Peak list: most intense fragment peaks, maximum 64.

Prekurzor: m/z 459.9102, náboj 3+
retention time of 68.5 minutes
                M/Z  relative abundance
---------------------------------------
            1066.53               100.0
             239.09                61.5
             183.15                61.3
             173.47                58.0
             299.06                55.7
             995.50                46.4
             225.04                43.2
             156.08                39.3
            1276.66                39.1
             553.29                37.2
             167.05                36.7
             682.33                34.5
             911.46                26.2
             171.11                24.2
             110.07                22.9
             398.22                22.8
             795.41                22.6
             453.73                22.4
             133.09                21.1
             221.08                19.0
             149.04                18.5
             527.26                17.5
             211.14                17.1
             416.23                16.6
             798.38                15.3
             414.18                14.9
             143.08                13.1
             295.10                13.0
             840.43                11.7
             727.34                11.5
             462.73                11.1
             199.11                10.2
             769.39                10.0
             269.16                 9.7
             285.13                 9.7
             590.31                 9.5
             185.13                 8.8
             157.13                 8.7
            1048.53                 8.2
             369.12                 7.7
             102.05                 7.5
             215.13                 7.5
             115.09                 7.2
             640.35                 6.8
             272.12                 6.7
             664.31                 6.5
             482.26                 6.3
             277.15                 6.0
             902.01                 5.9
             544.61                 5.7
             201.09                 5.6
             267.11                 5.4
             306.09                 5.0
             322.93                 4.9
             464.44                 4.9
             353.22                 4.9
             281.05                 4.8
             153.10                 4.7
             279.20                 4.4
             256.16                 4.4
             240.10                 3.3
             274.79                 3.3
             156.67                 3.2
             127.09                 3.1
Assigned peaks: 156.08 = y1 +H; 269.16 = y2 +I; 416.23 = y3 +F; 553.29 = y4 +H; 277.15 = y4++; 682.33 = y5 +E; 795.41 = y6 +I; 462.73 = y7++ +E; 995.50 = y8 +A; 1066.53 = y9 +A; 590.31 = y10++ +I; 1276.66 = y11 +P; 199.11 = b2 +TP; 398.22 = y3-H2O; 664.31 = y5-H2O; 453.73 = y7-H2O++; 1048.53 = y9-H2O; 171.11 = a2; 115.09 = int. AA-CO; 143.08 = int. AA; 157.13 = int. IA-CO; 183.15 = int. PI-CO; 185.13 = int. IA; 201.09 = int. AE; 211.14 = int. PI; 256.16 = int. IAA; 267.11 = int. EH; 272.12 = int. AAE; 285.13 = int. HF; 353.22 = int. PIAA; 414.18 = int. EHF; 482.26 = int. PIAAE; 527.26 = int. IEHF; 102.05 = E immonium; 110.07 = H immonium
Candidate peptides:
  TPIAAEIEHFIH - near certain
PTMs: none; Chemical formula: C64H96N16O18; Theoretical neutral mass: 1376.7089 Da; Intensity explained: 59%; Bond coverage: 11 of 11; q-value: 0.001; Measured neutral mass: 1376.709 Da; Residues whose order the peaks leave open: none

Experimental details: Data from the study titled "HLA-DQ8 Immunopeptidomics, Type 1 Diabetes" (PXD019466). This one is from Homo sapiens. Digestion enzyme: none used. The instrument used was Orbitrap Fusion.